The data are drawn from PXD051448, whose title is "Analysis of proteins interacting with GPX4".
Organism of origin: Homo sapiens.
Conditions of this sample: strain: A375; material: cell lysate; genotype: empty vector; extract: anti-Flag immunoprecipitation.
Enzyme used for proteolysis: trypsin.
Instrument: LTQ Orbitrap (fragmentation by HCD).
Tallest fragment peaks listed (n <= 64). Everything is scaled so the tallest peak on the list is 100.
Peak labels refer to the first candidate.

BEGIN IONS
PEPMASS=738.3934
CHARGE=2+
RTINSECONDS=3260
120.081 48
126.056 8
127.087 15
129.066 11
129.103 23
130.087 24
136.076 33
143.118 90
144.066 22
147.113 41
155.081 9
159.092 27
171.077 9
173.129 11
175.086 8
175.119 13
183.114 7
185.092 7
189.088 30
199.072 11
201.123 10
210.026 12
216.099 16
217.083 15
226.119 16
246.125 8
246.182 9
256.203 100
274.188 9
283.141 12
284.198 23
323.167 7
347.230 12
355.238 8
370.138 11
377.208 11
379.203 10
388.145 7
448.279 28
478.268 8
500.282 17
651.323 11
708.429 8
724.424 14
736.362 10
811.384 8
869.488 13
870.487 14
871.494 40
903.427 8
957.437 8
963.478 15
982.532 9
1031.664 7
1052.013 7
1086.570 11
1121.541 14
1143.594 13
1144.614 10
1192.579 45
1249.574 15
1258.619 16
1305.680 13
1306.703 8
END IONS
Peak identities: 129.10 [y(1)-H2O] | 130.09 [y(1)-NH3] | 143.12 [a(1)] | 147.11 [y(1)] | 256.20 [a(2)] | 284.20 [b(2)] | 355.24 [b(3)] | 379.20 [y(3)] | 478.27 [y(4)] | 736.36 [y(6)] | 869.49 [b(8)] | 870.49 [b(8) 13C] | 963.48 [y(8)] | 1121.54 [y(10)] | 1192.58 [y(11)] | 1305.68 [y(12)]
Proposed sequence: [Carbamidomethyl]-LLASANLEEVTMK
ID confidence: 80%
Alternative assignments: -